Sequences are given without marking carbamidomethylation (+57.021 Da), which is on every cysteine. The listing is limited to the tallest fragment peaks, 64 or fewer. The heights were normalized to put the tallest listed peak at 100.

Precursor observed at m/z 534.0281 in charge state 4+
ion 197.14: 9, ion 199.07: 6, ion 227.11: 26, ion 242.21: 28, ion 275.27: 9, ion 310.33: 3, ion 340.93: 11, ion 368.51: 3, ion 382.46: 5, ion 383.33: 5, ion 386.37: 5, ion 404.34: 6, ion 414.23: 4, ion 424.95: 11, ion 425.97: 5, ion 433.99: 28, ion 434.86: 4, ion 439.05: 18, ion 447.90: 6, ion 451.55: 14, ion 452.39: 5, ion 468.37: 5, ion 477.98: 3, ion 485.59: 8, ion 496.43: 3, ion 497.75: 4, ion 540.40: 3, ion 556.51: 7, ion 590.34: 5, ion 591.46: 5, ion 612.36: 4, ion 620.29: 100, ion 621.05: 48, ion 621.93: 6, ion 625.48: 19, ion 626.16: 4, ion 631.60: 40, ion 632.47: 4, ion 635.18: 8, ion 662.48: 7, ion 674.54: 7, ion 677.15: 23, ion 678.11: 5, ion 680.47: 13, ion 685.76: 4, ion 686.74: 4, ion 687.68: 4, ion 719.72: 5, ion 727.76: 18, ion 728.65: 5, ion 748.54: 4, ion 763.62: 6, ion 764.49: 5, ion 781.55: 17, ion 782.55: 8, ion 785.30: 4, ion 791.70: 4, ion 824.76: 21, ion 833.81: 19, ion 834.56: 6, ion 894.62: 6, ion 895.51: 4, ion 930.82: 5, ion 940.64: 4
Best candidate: LKPEPDTLCAE[Methyl]FKADEKK, probability 0.55; or LKPEPDTLCAEFK[Methyl]ADEKK, probability 0.25; or other, probability 0.20
Neutral mass: 2132.083 Da
Annotation under the best match:
ion	m/z
y2	275.27
y3	404.34
y5	590.34
y9++	540.40
y10++	620.29
y11++	677.15
y12++	727.76
y14++	833.81
y16+++	631.60
b2	242.21
b4	468.37
b6	680.47
b6++	340.93
b7	781.55
b8	894.62
b11++	635.18
y14-H2O++	824.76
b7 iso1	782.55
b8 iso1	895.51

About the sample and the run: Sampled organism(s): Ovis aries. The study examines how chronic oral bisphenol S exposure (0 or 50 µg/kg/day) affects the granulosa cell proteome of ewes on restricted or well-fed diets, in a 2x2 design with 4 pooled biological replicates per group. Granulosa cells lysed in SDS buffer; 50 µg protein run on SDS-PAGE, cut into 4 strips, in-gel reduced, alkylated, trypsin digested, C18 cleaned; nanoLC (C18, 90 min gradient) on LTQ Orbitrap Velos Pro, positive DDA top-20 CID. Recorded for this sample: strain: Ile-de-France; material: granulosa cells from preovulatory follicles; fraction: gel band 1. The sample was digested using trypsin. Instrument for these spectra: LTQ Orbitrap Velos. Fragment masses are of low resolution, good to about 0.5 m/z.